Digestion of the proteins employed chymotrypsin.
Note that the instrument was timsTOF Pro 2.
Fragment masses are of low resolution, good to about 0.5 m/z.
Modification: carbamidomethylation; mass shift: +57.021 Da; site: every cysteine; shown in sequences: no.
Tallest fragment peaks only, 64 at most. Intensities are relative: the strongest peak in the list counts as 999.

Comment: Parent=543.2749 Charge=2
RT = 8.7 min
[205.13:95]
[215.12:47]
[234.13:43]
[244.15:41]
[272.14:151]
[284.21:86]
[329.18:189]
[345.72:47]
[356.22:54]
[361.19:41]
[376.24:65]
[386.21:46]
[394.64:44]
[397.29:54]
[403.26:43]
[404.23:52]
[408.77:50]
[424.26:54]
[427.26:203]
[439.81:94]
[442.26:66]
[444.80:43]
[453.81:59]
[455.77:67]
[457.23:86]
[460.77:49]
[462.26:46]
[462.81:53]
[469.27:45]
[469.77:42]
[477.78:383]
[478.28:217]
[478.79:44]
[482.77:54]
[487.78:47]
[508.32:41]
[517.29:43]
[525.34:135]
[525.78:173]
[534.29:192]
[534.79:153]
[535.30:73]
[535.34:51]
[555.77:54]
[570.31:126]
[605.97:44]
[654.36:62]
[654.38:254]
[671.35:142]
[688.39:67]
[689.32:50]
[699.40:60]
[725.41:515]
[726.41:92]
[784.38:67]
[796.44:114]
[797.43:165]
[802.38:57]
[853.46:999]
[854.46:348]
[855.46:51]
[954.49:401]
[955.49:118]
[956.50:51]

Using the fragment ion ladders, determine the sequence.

The neutral mass is 1084.535 Da for the 2+ precursor at m/z 543.2749.

From a start of water plus a proton (19.018), the y ions read from the C-terminal end:
y2 284.21: +265.19 = a gap consistent with H + K/Q
y3 397.29: +113.08 = L/I
y4 525.34: +128.05 = K/Q
y5 654.38: +129.04 = E
y6 725.41: +71.03 = A
y7 796.44: +71.03 = A
y8 853.46: +57.02 = G
y9 954.49: +101.03 = T
From the last y ion to the whole peptide (MH+): 131.05 = M

In the b series, reading runs from the N-terminus and begins at a proton (1.007):
b 361.19: +360.18 = an unassigned stretch
b 689.32: +328.13 = an unassigned stretch
b 802.38: +113.06 = L/I
Going from the last b ion to the whole peptide (MH+ minus water): 265.15 = a gap consistent with H + K/Q

Combined: MTGAAE(K/Q)L{265.19}. These steps give only the mass of each gap. Mass does not tell L from I, so L stands for either.

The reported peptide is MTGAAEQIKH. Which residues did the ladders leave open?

Gap 265.19 -> KH (265.154)
Total: 1084.534 Da calculated, 1084.535 Da from the precursor.

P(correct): 99%
Matched peaks:
284.21,y2
397.29,y3
525.34,y4
654.38,y5
725.41,y6
796.44,y7
853.46,y8
427.26,y8^2+
954.49,y9
477.78,y9^2+
361.19,b4
689.32,b7
802.38,b8
508.32,y4-NH3
215.12,b2-H2O
272.14,b3-H2O
671.35,b7-H2O
784.38,b8-H2O
205.13,a2
404.23,a5
534.29,precursor-H2O^2+
726.41,y6 isotope
854.46,y8 isotope
955.49,y9 isotope